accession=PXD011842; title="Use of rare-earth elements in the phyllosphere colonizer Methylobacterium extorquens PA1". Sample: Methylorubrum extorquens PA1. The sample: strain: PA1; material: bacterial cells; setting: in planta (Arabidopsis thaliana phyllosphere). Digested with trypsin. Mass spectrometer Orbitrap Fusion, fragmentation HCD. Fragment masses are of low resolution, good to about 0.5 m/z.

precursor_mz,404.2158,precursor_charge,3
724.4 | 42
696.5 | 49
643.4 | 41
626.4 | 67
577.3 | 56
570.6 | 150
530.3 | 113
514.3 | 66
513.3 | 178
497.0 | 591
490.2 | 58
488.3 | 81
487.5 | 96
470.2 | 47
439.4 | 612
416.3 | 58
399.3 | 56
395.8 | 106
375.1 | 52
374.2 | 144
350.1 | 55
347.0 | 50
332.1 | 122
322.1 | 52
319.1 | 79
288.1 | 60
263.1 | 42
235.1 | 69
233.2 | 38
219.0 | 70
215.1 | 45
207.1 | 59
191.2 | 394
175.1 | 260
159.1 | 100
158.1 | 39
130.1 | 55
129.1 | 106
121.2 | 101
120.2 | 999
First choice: AFDSFIGAARR, probability 99%
Theoretical neutral mass: 1209.6255 Da; Error: +0.1 ppm; Share of listed intensity explained: 67%; Bond coverage: 7 of 10; Order not shown by the fragments: G7-R10
Ion assignments: imm F (120.2), y8++ (439.4), y9++ (497.0), a2+ (191.2), y1+ (175.1), y5-NH3+ (513.3), y10++ (570.6), y5+ (530.3), y7++ (395.8), b2+ (219.0), y5-NH3+ iso1 (514.3), y6++ (322.1), y6+ (643.4), y1-NH3+ (158.1)